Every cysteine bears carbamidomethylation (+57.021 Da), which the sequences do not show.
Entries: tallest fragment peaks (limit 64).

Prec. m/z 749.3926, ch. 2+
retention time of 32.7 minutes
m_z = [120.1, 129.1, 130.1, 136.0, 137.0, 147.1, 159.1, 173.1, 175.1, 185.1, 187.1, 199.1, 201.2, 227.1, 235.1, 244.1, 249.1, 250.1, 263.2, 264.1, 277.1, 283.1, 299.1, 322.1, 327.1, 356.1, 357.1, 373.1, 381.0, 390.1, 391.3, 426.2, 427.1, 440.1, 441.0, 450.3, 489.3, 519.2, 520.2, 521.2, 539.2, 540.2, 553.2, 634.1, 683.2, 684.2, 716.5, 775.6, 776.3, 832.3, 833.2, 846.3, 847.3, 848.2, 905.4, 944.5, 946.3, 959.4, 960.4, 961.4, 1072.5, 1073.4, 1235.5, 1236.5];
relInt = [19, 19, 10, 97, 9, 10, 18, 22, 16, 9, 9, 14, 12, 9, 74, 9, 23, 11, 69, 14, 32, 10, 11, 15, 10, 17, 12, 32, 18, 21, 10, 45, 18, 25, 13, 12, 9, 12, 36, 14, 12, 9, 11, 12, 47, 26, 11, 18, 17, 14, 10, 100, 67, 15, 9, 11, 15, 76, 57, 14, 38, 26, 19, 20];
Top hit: VYYLLYYFPTR [0.99]
Mods: none; Mass error: +0.2 ppm; Share of listed intensity explained: 59%; Backbone bonds with an ion: 8 of 10; Taxon: Drosophila melanogaster; Residues the ladder does not order: V1-Y2, P9-T10
Annotation: imm. F 120.1; imm. Y 136.0; y1 175.1; a2 235.1; b2 263.2; y3-NH3 356.1; y3 373.1; b3 426.2; b3 iso1 427.1; y4 520.2; b4 539.2; y5 683.2; y5 iso1 684.2; y6 846.3; y6 iso1 847.3; y7 959.4; y7 iso1 960.4; y8 1072.5; y8 iso1 1073.4; y9 1235.5

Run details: The study's record names Drosophila melanogaster and Homo sapiens. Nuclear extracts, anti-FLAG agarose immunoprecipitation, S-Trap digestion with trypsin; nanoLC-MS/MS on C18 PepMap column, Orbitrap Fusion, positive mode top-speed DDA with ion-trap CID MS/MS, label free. Proteins were subjected to digestion with trypsin. The mass spectrometer was Orbitrap Fusion. Fragment tolerance: 0.5 m/z.